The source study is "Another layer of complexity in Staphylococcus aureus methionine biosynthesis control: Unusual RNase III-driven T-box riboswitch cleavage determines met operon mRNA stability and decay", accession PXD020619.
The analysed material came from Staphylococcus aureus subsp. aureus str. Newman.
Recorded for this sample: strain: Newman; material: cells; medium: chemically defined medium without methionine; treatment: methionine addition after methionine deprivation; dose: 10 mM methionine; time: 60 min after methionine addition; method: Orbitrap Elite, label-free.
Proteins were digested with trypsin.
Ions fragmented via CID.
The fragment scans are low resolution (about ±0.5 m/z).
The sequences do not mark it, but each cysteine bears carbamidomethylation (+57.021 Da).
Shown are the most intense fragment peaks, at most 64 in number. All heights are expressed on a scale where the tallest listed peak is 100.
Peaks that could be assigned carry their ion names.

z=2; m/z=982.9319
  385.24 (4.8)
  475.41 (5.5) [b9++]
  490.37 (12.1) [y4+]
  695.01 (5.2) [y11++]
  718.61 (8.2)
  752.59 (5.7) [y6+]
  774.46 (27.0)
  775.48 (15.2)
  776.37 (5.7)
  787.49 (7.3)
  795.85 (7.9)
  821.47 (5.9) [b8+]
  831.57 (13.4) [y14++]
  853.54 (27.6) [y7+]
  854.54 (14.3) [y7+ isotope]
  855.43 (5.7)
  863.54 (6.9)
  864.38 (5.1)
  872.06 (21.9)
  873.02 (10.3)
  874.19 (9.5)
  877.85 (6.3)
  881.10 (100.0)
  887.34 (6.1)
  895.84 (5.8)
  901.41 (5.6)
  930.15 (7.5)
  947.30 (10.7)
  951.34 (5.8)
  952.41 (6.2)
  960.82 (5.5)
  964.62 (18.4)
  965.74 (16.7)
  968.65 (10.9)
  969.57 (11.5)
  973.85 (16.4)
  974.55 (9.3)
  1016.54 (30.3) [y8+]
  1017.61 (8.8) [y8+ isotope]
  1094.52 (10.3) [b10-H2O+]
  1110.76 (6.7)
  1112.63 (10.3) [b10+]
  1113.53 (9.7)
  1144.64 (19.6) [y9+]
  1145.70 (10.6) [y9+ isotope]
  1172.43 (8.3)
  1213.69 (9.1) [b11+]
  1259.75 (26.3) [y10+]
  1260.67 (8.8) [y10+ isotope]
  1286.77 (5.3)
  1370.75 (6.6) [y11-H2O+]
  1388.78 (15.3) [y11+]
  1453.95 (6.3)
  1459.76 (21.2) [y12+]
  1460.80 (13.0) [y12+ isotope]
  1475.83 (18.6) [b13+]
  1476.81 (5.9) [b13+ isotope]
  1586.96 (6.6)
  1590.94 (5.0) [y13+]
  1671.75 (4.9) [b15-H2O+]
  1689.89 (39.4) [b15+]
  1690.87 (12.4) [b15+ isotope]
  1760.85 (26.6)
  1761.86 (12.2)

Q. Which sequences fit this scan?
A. SSEAMAEDKYTFDVDTR, 99%